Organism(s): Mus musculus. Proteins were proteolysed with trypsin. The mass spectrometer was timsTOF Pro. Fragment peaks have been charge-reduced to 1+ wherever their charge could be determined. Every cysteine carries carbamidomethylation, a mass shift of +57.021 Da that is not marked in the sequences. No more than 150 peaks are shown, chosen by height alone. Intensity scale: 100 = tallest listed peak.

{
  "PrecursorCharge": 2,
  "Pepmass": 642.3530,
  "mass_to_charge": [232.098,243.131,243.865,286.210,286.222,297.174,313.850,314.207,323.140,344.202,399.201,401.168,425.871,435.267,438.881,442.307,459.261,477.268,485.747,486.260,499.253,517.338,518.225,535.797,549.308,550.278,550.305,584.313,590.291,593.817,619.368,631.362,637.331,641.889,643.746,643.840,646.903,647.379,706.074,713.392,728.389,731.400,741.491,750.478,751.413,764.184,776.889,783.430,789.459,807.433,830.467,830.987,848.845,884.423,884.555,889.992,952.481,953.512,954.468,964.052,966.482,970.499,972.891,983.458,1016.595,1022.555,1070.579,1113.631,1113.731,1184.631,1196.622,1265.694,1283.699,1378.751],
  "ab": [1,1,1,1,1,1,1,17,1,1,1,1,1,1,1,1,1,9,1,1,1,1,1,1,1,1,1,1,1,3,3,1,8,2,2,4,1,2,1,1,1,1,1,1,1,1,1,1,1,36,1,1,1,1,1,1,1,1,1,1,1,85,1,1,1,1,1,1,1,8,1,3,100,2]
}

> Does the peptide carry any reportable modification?
Reportable modification: yes; hydroxyisobutyrylation on K2.

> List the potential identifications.
1) VK[+86.0368]YGLSDLFR (fairly high)

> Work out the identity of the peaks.
286.21 is a2 | 314.21 is b2 | 435.27 is y3 | 459.26 is b3-H2O | 477.27 is b3 | 485.75 is y8++ | 550.31 is y4 | 584.31 is y9-NH3++ | 637.33 is y5 | 647.38 is b5 | 807.43 is y7 | 952.48 is y8-H2O | 970.50 is y8 | 1184.63 is y9 | 1283.70 is parent